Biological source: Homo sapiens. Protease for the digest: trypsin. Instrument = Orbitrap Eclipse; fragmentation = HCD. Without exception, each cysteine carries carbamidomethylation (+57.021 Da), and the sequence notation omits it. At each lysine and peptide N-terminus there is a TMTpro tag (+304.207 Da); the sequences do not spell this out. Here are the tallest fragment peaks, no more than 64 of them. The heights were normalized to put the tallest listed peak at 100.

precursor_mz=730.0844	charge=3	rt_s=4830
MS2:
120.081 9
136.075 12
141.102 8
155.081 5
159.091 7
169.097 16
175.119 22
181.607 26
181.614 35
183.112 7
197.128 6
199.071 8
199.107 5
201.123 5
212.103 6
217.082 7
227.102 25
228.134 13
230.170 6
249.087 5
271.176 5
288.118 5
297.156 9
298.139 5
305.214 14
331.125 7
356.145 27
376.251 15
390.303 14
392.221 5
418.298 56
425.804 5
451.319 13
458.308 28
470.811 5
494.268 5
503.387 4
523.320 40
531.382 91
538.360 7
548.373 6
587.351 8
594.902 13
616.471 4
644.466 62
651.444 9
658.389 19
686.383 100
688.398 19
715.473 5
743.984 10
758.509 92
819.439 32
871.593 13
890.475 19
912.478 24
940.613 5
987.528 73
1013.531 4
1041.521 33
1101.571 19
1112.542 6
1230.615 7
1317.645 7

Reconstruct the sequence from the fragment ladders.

The precursor ion at m/z 730.0844 carries charge 3+, so its neutral mass is 2187.231 Da.

y series | from C-terminus | start H2O + H+ (19.018):
y1 175.119: +156.101 = R
y? 458.308: +283.189 = a stretch of undetermined residues
y? 587.351: +129.043 = E
y? 688.398: +101.047 = T
y? 819.439: +131.041 = M
y? 890.475: +71.036 = A
y? 987.528: +97.053 = P
y? 1101.571: +114.043 = N
y? 1230.615: +129.044 = E
y? 1317.645: +87.030 = S
MH+ minus the last y ion: 870.59 = a stretch of undetermined residues

b series (read from the N-terminus; start 1.007, a proton):
b1 418.298: +417.291 = L/I with the terminal +304.21
b2 531.382: +113.084 = L/I
b3 644.466: +113.084 = L/I
b4 758.509: +114.043 = N
b5 871.593: +113.084 = L/I

That gives LLLNLSENPAMTE<gap 283.189>R; these steps do not settle the rest. L = Leu or Ile.

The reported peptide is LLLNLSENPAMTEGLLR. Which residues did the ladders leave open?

Gap 283.189 -> GLL (283.190)
The whole peptide comes to 2187.226 Da, against 2187.231 measured.

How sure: very strong
What each peak is: {"141.102": "PA-CO internal", "169.097": "PA internal", "175.119": "y1", "183.112": "LS-H2O internal", "199.071": "SE-H2O internal", "201.123": "LS internal", "212.103": "NP internal", "217.082": "SE internal", "228.134": "LN internal", "271.176": "y2-NH3", "288.118": "TEG internal", "305.214": "whole tag", "331.125": "SEN internal", "390.303": "a1", "418.298": "b1", "458.308": "y4", "494.268": "y9^2+", "503.387": "a2", "531.382": "b2", "587.351": "y5", "616.471": "a3", "644.466": "b3", "688.398": "y6", "758.509": "b4", "819.439": "y7", "871.593": "b5", "890.475": "y8", "940.613": "b6-H2O", "987.528": "y9", "1101.571": "y10", "1230.615": "y11", "1317.645": "y12"}